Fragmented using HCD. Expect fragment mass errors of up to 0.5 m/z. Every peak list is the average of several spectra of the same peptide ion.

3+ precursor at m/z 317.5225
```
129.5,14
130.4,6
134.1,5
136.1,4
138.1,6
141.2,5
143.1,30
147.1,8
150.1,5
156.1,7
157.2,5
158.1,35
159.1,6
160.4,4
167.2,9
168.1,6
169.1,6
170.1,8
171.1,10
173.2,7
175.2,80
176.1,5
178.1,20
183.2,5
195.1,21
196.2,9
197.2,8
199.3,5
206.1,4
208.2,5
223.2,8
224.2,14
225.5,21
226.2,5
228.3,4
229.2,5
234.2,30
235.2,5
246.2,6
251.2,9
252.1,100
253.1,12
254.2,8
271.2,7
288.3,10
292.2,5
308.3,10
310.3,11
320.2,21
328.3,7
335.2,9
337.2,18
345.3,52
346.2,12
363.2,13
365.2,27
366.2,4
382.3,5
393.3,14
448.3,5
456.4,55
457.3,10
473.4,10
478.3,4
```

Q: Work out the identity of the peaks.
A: 158.1 [y1-NH3] | 175.2 [y1] | 224.2 [a3] | 234.2 [b3-H2O] | 252.1 [b3] | 271.2 [y2-NH3] | 288.3 [y2] | 328.3 [y3-NH3] | 345.3 [y3] | 365.2 [b4] | 366.2 [b4 M+1] | 473.4 [y4] | 478.3 [b5]

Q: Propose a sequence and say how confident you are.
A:
1. GGHIIQGIR [99%]

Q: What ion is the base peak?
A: m/z 252.1 is due to b3, that is, the first 3 residues (GGH), charge 1+.